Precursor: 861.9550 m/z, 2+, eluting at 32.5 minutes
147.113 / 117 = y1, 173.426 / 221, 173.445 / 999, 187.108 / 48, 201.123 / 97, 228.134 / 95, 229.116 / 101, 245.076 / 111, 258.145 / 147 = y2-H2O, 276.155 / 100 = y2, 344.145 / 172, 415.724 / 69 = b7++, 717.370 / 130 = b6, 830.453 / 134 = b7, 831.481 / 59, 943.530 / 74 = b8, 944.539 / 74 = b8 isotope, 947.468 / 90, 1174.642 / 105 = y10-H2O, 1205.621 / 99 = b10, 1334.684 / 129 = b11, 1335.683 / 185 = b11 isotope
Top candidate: RNPYSVILFDEIEK [99%]
Modifications: none
Calculated monoisotopic mass: 1721.8988 Da
Error: -2.0 ppm
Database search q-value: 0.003
Protein: Class III stress response-related ATPase, AAA+ superfamily (clpC, Q18CA9)
Position in protein: 613-626
Measured neutral mass: 1721.895 Da
Stretches of unproven order: R1-V6, F9-D10

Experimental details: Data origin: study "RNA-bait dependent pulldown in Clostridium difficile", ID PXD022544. The sample is from Clostridioides difficile 630. Sample conditions: strain: 630; material: cell lysate; extract: RNA-bait pull-down eluate (streptavidin beads). The enzyme used for digestion was trypsin. For these measurements the instrument was Orbitrap Fusion and fragmentation was done by HCD.